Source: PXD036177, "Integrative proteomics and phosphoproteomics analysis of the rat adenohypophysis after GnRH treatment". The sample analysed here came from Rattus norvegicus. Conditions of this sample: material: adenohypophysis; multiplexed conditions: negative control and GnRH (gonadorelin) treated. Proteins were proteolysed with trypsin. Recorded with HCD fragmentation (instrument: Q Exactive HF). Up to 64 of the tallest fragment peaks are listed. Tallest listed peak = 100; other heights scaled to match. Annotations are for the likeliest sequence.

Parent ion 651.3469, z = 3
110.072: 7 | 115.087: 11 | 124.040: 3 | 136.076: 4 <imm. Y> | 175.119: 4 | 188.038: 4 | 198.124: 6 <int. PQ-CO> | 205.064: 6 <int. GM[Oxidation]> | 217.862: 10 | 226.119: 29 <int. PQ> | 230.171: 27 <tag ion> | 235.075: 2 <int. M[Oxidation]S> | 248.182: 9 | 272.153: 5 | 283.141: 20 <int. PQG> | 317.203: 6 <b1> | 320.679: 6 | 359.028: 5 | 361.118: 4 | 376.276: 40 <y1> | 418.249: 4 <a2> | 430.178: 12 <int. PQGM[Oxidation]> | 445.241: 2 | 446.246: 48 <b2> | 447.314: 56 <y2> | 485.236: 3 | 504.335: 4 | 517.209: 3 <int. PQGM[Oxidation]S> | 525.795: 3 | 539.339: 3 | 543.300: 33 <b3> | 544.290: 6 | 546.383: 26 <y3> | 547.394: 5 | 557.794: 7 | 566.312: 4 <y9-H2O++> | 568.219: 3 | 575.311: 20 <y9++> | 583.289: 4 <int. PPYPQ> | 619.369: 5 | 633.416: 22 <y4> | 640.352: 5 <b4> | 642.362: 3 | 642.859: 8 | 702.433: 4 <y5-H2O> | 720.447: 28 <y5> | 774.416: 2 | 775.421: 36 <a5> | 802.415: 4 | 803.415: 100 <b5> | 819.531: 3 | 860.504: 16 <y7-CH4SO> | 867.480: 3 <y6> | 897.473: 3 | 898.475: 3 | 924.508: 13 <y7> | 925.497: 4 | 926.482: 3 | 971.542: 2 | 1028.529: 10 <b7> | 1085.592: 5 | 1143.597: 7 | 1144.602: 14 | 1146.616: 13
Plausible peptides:
  [TMT6plex]-SEPPYPQGM[Oxidation]SSVAK[TMT6plex] (99%)
Error: +3.2 ppm | Intensity explained: 76% | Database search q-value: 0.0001 | Protein: Ribosomal protein S6 kinase (Rps6ka5, D3ZY17) | Precursor neutral mass: 1951.019 Da | Order not shown by the fragments: P6-Q7